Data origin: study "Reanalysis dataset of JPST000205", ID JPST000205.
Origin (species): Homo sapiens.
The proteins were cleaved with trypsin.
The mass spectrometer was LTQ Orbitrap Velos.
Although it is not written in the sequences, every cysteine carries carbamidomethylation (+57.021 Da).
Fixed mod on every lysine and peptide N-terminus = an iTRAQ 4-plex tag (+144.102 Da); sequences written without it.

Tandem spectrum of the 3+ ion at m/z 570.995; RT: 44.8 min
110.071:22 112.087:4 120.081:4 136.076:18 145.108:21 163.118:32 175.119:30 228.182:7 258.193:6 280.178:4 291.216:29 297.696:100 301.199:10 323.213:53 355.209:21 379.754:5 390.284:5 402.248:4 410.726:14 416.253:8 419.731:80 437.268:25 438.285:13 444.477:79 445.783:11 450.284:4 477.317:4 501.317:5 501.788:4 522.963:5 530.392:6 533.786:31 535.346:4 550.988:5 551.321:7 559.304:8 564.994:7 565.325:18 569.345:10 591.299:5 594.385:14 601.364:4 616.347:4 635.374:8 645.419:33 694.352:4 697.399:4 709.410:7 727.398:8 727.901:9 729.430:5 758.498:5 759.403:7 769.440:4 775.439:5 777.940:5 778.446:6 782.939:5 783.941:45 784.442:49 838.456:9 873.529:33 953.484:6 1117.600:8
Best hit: LKDIDEDFKR
Confidence: firm, 99%
Elemental formula: C68[13C]9H127N18[15N]3O22 | Calculated monoisotopic mass: 1709.9678 Da | Matched intensity: 57% | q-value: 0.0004 | Taxon: Homo sapiens
Ion assignments: Imm-R-NH3 (112.087); Imm-F (120.081); tag ion (145.108); y1 (175.119); b1 (258.193); y3²⁺ (297.696); b3²⁺ (323.213); y4²⁺ (355.209); b4²⁺ (379.754); y5-H2O²⁺ (410.726); y5²⁺ (419.731); b5²⁺ (437.268); KDI internal (501.317); b6²⁺ (501.788); b2 (530.392); y7²⁺ (533.786); b7²⁺ (559.304); prec-H2O³⁺ (564.994); prec-NH3³⁺ (565.325); y8²⁺ (591.299); y3 (594.385); KDID internal (616.347); b3 (645.419); y4 (709.410); y9²⁺ (727.398); y9²⁺ 13C (727.901); b4 (758.498); y5 (838.456); b5 (873.529); y6 (953.484); b7 (1117.600)